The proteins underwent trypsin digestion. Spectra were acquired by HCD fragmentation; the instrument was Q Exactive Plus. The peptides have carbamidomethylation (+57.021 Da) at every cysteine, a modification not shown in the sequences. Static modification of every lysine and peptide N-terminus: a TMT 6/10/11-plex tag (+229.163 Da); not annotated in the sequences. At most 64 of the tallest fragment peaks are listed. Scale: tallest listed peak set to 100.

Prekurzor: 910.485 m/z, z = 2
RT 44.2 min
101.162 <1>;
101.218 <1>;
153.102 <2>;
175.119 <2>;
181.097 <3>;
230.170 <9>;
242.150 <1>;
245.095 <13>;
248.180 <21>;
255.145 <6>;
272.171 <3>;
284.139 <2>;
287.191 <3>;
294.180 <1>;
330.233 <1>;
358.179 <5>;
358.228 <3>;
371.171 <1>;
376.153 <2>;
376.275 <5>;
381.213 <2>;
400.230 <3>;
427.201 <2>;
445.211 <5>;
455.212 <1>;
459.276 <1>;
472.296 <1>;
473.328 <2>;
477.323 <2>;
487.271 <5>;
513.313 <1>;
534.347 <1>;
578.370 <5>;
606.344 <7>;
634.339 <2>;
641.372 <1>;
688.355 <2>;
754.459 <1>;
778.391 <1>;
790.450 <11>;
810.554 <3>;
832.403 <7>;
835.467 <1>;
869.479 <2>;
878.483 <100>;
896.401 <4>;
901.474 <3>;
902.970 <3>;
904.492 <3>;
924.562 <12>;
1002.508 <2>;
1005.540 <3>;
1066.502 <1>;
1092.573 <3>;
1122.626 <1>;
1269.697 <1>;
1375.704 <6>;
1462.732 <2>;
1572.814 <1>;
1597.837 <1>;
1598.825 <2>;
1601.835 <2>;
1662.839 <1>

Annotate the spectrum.
175.12  y1 +R
272.17  y2 +P
400.23  y4 +GA
513.31  y5 +I
641.37  y6 +Q
754.46  y7 +L
924.56  y9 +GI
1462.73  y13
287.19  b1 +G
358.23  b2 +A
487.27  b3 +E
634.34  b4 +F
896.40  b6 +M[Oxidation]D
1066.50  b8 +GI
255.15  y2-NH3
1122.63  y11-CH4SO
1269.70  y12-CH4SO
832.40  b6-CH4SO
1002.51  b8-CH4SO
330.23  a2
459.28  a3
606.34  a4
878.48  precursor-CH4SO++
901.47  precursor-H2O++
230.17  intact tag

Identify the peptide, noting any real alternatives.
GAEFM[Oxidation]DGILQIGAPR
Certainty: confident

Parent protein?
Menaquinol oxidoreductase (DQK91_17335, A0A6P1ZDW8), residues 159 to 173.

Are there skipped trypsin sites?
Missed sites: 0.

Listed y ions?
y1, y2, y4, y5, y6, y7, y9 and y13.

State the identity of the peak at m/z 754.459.
It is y7 at m/z 754.459: the last 7 residues (LQIGAPR), charge 1+.